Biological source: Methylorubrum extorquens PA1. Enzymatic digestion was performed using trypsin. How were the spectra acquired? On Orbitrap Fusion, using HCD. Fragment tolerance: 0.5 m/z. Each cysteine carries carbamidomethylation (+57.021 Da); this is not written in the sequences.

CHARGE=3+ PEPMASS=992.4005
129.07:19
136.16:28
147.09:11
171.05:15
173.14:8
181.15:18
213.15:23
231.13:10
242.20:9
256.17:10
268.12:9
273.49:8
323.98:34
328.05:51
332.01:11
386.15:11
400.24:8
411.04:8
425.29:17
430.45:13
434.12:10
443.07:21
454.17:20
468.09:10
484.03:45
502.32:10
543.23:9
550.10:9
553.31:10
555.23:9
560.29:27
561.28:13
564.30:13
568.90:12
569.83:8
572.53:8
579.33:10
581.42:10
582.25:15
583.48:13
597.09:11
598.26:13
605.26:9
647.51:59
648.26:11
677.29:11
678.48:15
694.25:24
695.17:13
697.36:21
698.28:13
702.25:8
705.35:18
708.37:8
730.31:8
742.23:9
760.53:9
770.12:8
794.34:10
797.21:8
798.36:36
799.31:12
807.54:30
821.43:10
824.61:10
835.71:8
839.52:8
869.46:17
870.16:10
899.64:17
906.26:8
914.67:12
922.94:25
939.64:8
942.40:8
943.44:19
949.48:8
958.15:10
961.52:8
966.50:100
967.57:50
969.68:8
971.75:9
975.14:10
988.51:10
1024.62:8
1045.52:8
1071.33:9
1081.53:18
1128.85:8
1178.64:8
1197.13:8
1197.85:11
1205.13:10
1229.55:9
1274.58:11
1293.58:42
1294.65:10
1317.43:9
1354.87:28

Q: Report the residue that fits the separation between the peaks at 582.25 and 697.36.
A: The match is aspartate (D): gap 115.11, residue mass 115.03.

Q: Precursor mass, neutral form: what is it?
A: 2974.180 Da. Working: subtract the proton mass 1.00728 from the m/z, then multiply by 3.

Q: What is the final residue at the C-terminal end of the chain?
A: Lysine [K].

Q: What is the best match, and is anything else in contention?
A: YCTGDYLSYCGNLDPDDPATDQCFK
Confidence: 0.99

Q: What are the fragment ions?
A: 966.50 (y8), 647.51 (y11^2), 967.57 (y8 M+1), 484.03 (y8^2), 1293.58 (y11), 798.36 (y6), 323.98 (b2), 136.16 (Imm-Y), 697.36 (y5), 454.17 (y3 or a4), 1081.53 (y9), 869.46 (y7), 425.29 (b3), 582.25 (y4), 564.30 (y4-H2O), 799.31 (y6 M+1), 147.09 (y1), 1294.65 (y11 M+1), 942.40 (b8-H2O), 1178.64 (y10-H2O), 949.48 (y8-NH3)

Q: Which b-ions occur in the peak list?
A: b2 and b3.

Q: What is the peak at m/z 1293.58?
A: m/z 1293.58 represents y11, namely the last 11 residues (PDDPATDQCFK), charge 1+.